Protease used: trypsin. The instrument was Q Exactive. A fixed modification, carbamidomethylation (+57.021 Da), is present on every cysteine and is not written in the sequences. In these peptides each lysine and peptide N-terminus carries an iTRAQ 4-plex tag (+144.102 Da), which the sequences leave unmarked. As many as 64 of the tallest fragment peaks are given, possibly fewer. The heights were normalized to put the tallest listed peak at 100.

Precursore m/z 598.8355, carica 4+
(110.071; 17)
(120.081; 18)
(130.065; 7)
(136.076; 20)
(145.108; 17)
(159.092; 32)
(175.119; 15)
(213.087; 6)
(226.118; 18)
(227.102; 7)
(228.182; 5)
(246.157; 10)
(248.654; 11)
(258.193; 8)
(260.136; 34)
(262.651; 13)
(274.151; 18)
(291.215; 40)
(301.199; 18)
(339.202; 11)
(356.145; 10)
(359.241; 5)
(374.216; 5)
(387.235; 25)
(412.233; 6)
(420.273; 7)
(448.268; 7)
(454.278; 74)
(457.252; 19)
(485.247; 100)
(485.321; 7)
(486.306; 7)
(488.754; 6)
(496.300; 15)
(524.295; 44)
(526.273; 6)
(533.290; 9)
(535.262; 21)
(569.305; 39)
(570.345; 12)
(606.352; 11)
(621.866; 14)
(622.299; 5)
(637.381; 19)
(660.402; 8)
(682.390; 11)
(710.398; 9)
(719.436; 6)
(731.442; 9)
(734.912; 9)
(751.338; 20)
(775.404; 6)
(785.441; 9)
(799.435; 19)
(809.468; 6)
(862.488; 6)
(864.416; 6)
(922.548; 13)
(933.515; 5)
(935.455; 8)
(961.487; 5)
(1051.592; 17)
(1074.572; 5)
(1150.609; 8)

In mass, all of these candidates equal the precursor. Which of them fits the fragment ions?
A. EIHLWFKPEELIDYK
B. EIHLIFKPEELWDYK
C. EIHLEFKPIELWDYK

Answer: A, EIHLWFKPEELIDYK. Series b and y, matched ions: 16 for A, 8 for B and 9 for C.

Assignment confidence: secure, 99%
Peak labels:
Imm-H	110.071
Imm-F	120.081
Imm-Y	136.076
whole tag	145.108
Imm-W	159.092
internal PE	227.102
a1	246.157
b3++	262.651
b1	274.151
y1	291.215
internal PEE	356.145
a2	359.241
b2	387.235
b5++	412.233
internal FK	420.273
y2	454.278
a3	496.300
b3	524.295
b10+++	533.290
y3	569.305
internal WFK	606.352
b7++	621.866
b4	637.381
y4	682.390
internal LWFK	719.436
b9++	734.912
y10++	785.441
b10++	799.435
y8	1150.609